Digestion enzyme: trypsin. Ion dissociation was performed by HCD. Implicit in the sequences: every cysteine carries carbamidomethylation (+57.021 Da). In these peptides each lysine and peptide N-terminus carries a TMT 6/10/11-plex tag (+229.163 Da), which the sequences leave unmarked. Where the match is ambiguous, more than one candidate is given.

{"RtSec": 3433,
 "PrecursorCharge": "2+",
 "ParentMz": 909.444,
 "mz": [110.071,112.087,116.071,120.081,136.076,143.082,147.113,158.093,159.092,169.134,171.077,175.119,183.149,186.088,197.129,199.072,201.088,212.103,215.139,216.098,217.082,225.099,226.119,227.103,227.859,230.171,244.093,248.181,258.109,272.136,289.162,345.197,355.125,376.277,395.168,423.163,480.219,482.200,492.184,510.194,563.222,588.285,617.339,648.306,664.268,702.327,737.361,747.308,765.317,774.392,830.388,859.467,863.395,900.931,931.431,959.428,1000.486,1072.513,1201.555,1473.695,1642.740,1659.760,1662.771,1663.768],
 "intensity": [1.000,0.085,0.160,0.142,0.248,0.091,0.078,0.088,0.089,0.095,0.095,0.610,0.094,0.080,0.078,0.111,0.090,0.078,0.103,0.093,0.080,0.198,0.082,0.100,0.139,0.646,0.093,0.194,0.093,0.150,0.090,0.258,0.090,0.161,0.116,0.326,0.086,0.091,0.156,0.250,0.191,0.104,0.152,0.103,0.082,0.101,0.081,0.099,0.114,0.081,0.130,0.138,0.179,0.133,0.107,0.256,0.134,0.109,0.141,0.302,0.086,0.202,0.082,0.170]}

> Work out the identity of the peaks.
112.087 is imm. R-NH3, 158.093 is y1-NH3, 175.119 is y1, 230.171 is intact tag, 244.093 is internal GGE, 272.136 is y2-NH3, 289.162 is y2, 345.197 is b1, 588.285 is b4, 617.339 is y5, 702.327 is b5, 830.388 is b6, 859.467 is y7, 900.931 is precursor-NH3++, 931.431 is a7, 959.428 is b7, 1072.513 is b8, 1201.555 is b9, 1473.695 is y13

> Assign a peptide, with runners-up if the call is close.
* DGGENQELENTLNR - 99%

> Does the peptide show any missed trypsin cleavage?
The peptide contains none.

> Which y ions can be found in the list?
y1, y2, y5, y7 and y13.

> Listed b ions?
b1, b4, b5, b6, b7, b8 and b9.